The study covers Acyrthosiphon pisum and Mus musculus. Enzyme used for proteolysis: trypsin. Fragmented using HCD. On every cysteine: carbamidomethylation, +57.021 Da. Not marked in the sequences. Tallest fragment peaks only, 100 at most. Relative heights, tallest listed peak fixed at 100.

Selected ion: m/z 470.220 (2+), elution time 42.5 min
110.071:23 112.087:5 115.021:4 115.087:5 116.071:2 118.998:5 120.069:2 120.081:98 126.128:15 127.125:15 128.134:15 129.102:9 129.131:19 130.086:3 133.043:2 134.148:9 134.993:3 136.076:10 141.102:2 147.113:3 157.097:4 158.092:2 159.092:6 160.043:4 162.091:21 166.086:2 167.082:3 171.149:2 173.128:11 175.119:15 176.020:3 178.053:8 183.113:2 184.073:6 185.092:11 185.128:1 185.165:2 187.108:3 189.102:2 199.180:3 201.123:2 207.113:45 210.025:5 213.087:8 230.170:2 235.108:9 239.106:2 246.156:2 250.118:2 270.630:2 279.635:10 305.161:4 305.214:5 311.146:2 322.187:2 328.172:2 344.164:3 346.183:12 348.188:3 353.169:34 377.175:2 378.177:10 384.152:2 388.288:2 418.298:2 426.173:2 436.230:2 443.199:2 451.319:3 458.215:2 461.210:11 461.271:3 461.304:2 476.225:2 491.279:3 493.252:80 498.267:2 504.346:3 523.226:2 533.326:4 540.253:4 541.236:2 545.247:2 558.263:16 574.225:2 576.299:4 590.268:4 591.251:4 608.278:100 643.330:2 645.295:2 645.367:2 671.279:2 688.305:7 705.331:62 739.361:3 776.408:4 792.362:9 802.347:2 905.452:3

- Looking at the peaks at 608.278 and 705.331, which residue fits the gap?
  The observed gap, 97.053, agrees with the residue mass of proline (P), 97.053.

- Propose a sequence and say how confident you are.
  FSPDGNRF - 0.99

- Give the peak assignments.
  Imm-R-NH3 112.087, Imm-F 120.081, internal SP-CO 157.097, y1 166.086, internal SP-H2O 167.082, internal SP 185.092, a2 207.113, internal PD 213.087, b2 235.108, y2-NH3 305.161, y2 322.187, internal GNR 328.172, y6-H2O++ 344.164, y6++ 353.169, internal PDGN 384.152, y3 436.230, internal DGNR 443.199, p-H2O++ 461.210, y4-NH3 476.225, y4 493.252, internal PDGNR 540.253, y5-H2O 590.268, y5-NH3 591.251, y5 608.278, y6-NH3 688.305, y6 705.331, y7 792.362

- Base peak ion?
  The identity of the m/z 608.278 peak is y5: the last 5 residues (DGNRF), charge 1+.

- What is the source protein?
  WD repeat-containing protein 1 (Wdr1, O88342, Mus musculus), residues 197 to 204.

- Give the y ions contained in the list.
  y1, y2, y3, y4, y5, y6 and y7.

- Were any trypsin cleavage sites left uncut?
  The enzyme failed to cut after R7, giving a count of 1.